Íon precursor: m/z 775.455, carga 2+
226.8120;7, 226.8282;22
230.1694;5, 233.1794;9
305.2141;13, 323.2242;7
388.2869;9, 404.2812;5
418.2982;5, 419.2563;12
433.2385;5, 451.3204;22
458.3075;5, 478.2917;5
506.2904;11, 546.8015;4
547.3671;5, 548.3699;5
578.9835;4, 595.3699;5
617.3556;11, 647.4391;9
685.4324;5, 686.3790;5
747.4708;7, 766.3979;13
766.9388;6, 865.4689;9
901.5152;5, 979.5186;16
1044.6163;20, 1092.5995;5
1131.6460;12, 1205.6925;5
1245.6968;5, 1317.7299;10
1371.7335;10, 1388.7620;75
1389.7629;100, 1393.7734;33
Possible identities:
- (+304.21)-NSPYVNILVAR	99%
Monoisotopic mass: 1548.8949 Da
Backbone bonds with an ion: 7 of 10
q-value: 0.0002
Observed mass: 1548.895 Da
Fragment assignments:
458.3075 y4
685.4324 y6
1044.6163 y9
1131.6460 y10
419.2563 b1
506.2904 b2
766.3979 b4
865.4689 b5
979.5186 b6
1092.5995 b7
1205.6925 b8
478.2917 a2
766.9388 p-NH3++
305.2141 whole tag

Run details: For digestion, trypsin was used. These spectra were measured on Orbitrap Fusion Lumos.